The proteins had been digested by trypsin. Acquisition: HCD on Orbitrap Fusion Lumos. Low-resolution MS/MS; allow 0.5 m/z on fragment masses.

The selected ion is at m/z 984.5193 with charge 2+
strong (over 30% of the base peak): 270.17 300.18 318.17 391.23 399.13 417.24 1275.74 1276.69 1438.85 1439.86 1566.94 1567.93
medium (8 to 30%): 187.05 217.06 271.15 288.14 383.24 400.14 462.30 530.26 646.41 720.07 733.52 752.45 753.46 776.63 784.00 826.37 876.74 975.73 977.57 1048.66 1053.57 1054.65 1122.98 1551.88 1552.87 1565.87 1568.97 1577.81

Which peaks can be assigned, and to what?
y3 +PFK 391.23, y4 +A 462.30, y6 +LA 646.41, y7 +S 733.52, y12 1275.74, y13 +Y 1438.85, y13(2+) 720.07, y14 +I 1551.88, y14(2+) 776.63, y15(2+) +V 826.37, y16(2+) +T 876.74, b2 +SE 217.06, b3 +T 318.17, b4 +V 417.24, b5 +I 530.26, b15 1577.81, b3-18 300.18, b4-18 399.13, b4-18 13C 400.14, y12 13C 1276.69, y13 13C 1439.86, y14 13C 1552.87

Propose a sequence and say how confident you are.
SETVIYGDKEISLAAPFK - firm, 99%